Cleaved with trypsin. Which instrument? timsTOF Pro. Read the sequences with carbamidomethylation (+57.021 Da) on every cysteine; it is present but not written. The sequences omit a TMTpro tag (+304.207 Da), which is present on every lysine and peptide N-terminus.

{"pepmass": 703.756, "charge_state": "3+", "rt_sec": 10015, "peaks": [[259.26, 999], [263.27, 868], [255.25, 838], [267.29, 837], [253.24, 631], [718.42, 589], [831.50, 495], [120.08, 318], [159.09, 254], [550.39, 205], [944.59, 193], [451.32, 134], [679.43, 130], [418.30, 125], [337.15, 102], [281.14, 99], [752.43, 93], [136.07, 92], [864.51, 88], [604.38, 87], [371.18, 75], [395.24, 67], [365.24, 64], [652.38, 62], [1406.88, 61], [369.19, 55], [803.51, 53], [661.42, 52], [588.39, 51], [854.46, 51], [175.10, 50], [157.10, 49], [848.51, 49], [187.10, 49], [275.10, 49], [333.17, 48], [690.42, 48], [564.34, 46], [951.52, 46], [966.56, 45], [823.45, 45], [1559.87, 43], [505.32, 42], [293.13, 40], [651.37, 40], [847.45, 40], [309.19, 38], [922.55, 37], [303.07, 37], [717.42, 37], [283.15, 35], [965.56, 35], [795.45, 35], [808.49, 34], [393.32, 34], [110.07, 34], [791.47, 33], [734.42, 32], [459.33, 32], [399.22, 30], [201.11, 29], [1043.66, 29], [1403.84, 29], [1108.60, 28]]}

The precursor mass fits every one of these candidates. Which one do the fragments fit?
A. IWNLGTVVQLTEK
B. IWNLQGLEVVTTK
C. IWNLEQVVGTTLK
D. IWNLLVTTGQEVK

(D)

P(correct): 99%
Fragment assignments: b3 at 718.42, b4 at 831.50, W immonium at 159.09, y2 at 550.39, b5 at 944.59, y1 at 451.32, y3 at 679.43, b1 at 418.30, y5 at 864.51, b2 at 604.38, y4-H2O 2+ at 395.24, a4 at 803.51, y3-H2O at 661.42, a3 at 690.42, b11 at 1559.87, y6 at 965.56, b6 at 1043.66